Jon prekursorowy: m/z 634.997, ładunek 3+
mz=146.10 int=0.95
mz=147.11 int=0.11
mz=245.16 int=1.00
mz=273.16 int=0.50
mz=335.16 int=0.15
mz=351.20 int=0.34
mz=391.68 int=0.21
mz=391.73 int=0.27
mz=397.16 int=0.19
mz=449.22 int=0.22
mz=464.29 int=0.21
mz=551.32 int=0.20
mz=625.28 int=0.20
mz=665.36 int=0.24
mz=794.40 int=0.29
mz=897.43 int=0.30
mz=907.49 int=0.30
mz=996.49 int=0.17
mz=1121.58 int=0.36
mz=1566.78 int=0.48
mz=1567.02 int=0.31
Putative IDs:
1) [+26.0157]-VFMQHIDVLENSLGFK (favoured, 80%)
Identified fragments:
147.11,y1
245.16,a2
273.16,b2
335.16,b5^2
351.20,y3
397.16,internal MQH
449.22,b7^2
464.29,y4
551.32,y5
665.36,y6
794.40,y7
897.43,b7
907.49,y8
996.49,b8
1121.58,y10

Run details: The analysed material came from Rattus norvegicus. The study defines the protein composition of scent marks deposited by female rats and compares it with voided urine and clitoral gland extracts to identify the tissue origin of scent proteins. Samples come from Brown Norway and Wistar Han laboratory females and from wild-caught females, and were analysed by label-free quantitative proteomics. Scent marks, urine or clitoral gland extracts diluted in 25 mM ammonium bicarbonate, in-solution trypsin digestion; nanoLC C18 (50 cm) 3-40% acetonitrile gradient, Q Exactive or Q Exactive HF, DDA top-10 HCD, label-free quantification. Sample conditions: method: nanoLC-MS/MS, data-dependent acquisition, label-free. The sample was digested using trypsin.